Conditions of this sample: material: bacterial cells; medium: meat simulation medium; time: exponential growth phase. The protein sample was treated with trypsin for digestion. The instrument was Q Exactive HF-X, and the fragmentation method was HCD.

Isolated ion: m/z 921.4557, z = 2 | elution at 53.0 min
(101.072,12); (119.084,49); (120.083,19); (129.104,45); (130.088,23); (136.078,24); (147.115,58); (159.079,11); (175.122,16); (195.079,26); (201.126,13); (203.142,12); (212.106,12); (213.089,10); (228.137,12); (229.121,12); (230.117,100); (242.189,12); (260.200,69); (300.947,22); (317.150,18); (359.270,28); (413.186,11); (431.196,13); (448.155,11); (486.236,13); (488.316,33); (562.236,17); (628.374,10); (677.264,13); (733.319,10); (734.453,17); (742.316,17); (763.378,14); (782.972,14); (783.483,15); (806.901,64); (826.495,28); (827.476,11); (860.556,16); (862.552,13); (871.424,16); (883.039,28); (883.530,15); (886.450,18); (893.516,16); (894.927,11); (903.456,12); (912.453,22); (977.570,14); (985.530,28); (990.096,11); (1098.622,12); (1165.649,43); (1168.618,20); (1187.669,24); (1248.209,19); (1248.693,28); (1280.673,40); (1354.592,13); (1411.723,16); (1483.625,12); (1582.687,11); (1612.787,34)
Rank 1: TQSNMDGMDKFVEVLK, probability 99%
Modifications: none | Chemical formula: C78H128N20O27S2 | Precursor mass error: +14.6 ppm | Matched intensity: 62% | Bonds covered: 12 of 15 | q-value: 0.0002 | Protein match: Phosphopentomutase (deoB, A0A1D2KBN2) | Position in protein: 258-273 | Organism: Brochothrix thermosphacta
Peaks accounted for: {"230.117": "b2", "260.200": "y2", "806.901": "y14²⁺", "147.115": "y1", "129.104": "y1-H2O", "1165.649": "y10", "1280.673": "y11", "1612.787": "y14", "488.316": "y4", "359.270": "y3", "130.088": "y1-NH3", "912.453": "prec-H2O²⁺", "120.083": "imm F", "317.150": "b3", "562.236": "b5", "742.316": "b13²⁺", "734.453": "y6", "1411.723": "y12", "763.378": "y13²⁺", "977.570": "y8", "677.264": "b6", "1354.592": "b12", "201.126": "int(VE-CO)", "431.196": "b4", "862.552": "y7", "229.121": "int(VE)", "101.072": "imm Q", "242.189": "y2-H2O", "212.106": "b2-H2O", "1483.625": "b13", "1582.687": "b14", "413.186": "b4-H2O", "448.155": "int(SNMD)", "213.089": "b2-NH3", "733.319": "b13-H2O²⁺"}